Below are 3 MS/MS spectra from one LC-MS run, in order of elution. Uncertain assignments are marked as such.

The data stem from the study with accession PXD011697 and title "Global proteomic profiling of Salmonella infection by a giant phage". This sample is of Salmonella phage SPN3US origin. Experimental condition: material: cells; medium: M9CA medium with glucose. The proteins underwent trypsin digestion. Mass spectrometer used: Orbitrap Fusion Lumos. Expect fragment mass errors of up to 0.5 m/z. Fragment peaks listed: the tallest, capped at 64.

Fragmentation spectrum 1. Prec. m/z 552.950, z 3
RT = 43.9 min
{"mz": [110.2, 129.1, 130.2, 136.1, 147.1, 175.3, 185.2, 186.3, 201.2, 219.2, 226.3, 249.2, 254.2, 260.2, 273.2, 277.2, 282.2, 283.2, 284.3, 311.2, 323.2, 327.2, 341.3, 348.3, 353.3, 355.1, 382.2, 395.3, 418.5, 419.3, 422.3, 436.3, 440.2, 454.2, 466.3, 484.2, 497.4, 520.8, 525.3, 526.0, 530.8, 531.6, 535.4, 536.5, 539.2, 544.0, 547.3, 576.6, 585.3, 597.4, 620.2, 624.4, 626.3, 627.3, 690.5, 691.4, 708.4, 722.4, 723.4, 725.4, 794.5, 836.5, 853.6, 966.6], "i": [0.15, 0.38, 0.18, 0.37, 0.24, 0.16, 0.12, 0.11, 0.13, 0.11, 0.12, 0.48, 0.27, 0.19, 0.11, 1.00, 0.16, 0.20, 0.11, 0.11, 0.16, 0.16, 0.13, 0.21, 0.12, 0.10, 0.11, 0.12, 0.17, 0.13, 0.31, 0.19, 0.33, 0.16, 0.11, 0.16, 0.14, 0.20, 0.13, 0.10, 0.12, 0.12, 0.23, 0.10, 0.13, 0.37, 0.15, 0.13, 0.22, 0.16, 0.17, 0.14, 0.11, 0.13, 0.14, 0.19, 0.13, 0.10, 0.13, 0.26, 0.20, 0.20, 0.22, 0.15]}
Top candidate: M[+15.9949]Q[+0.9840]AASGQLQQSHLLK
ID confidence: almost certain, 99%
Peak assignments:
- b(2), 277.2
- a(2), 249.2
- y(1)-18, 129.1
- y(6), 725.4
- y(1), 147.1
- y(7), 853.6
- b(3), 348.3
- y(7)-17, 836.5
- b(7), 691.4
- y(2), 260.2
- y(11)^2, 620.2
- y(8)^2, 484.2
- y(5), 597.4
- immonium H, 110.2
- y(8), 966.6
- y(10)^2, 576.6
- b(10)^2, 530.8

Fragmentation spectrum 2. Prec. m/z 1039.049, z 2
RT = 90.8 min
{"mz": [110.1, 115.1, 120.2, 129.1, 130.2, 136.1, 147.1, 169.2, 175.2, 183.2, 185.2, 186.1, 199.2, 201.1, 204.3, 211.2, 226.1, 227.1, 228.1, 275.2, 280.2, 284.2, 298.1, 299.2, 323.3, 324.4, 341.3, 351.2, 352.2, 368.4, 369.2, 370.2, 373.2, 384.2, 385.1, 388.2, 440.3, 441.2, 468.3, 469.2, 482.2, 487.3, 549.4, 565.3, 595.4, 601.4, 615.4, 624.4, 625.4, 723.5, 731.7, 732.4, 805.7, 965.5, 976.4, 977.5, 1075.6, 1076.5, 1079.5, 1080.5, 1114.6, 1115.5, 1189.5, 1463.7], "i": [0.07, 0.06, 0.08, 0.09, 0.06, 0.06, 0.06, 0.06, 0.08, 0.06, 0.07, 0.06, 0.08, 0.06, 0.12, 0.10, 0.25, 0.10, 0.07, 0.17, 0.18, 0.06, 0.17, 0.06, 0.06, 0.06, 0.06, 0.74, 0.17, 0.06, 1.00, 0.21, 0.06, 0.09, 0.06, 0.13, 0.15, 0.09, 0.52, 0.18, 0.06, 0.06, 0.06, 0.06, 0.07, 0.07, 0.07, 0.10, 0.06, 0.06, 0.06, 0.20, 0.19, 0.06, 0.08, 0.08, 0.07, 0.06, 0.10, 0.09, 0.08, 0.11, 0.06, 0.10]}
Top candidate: LN[-17.0265]SAVFPSAQGGPLMHVIAGK
ID confidence: more likely than not, 65%
Peak assignments:
- b(4), 369.2
- b(4)-18, 351.2
- b(5), 468.3
- y(15)^2, 732.4
- y(16)^2, 805.7
- b(5)+i, 469.2
- b(3)-18, 280.2
- b(3), 298.1
- y(3), 275.2
- a(5), 440.3
- y(4), 388.2
- y(2), 204.3
- y(11), 1079.5
- b(2), 211.2
- y(6), 624.4
- y(1)-18, 129.1
- y(11)+i, 1080.5
- immonium F, 120.2
- immonium H, 110.1
- b(6), 615.4
- y(1), 147.1
- a(4), 341.3
- y(9), 965.5
- y(5), 487.3
- a(2), 183.2

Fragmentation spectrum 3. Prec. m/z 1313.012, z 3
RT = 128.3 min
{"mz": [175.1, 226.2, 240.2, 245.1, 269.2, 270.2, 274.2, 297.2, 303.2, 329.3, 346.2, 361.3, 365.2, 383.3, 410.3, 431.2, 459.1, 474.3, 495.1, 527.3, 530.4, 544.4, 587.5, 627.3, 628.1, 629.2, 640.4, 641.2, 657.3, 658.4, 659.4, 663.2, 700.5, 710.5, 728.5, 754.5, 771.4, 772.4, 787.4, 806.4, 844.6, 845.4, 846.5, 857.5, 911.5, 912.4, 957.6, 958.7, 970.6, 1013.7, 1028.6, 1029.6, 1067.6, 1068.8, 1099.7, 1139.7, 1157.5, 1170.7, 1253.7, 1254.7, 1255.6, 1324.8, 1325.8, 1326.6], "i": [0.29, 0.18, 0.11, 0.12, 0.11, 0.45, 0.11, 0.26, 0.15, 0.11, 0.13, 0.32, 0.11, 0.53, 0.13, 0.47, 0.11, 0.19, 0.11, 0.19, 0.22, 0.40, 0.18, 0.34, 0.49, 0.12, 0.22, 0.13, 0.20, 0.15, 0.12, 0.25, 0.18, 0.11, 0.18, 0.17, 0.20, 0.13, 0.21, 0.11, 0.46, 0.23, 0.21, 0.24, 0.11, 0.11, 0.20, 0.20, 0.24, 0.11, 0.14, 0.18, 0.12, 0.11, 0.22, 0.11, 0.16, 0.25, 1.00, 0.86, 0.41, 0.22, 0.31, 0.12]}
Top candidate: unknown